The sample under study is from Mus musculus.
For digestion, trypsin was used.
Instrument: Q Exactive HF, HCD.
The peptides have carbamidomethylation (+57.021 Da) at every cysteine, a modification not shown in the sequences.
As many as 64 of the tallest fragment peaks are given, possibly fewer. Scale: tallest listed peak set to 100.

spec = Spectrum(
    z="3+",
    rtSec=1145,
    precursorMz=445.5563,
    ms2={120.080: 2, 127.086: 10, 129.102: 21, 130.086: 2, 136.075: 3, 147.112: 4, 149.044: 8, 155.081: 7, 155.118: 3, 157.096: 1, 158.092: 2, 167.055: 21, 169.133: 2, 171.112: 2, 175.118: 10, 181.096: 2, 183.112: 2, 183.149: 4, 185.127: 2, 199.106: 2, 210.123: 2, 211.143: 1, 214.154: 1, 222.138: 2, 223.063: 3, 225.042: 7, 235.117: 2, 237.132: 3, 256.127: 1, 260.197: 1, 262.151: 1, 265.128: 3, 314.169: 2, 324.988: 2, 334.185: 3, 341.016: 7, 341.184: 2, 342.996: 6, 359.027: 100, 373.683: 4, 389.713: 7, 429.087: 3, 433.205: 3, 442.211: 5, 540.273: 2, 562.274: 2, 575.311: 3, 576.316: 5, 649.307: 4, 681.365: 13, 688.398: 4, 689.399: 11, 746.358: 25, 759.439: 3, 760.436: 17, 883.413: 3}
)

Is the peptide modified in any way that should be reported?
Modifications to report: none.

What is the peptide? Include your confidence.
GPTPVHPSQCVR, probability 99%

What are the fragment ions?
a2 = 127.086, b2 = 155.081, y1-17 = 158.092, y1 = 175.118, b3 = 256.127, internal PVH = 334.185, y6(2+) = 373.683, y7-18(2+) = 433.205, y7(2+) = 442.211, y9(2+) = 540.273, y4 = 562.274, y5 = 649.307, y6 = 746.358, y7 = 883.413

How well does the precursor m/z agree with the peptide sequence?
-6.8 ppm, based on a calculated m/z of 445.5593.

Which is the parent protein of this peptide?
Piwi-like protein 2 (Piwil2, Q8CDG1), residues 10 to 21.

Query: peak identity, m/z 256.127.
For m/z 256.127, the assignment is b3: the first 3 residues (GPT), charge 1+.

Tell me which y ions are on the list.
y1, y4, y5, y6, y7 and y9.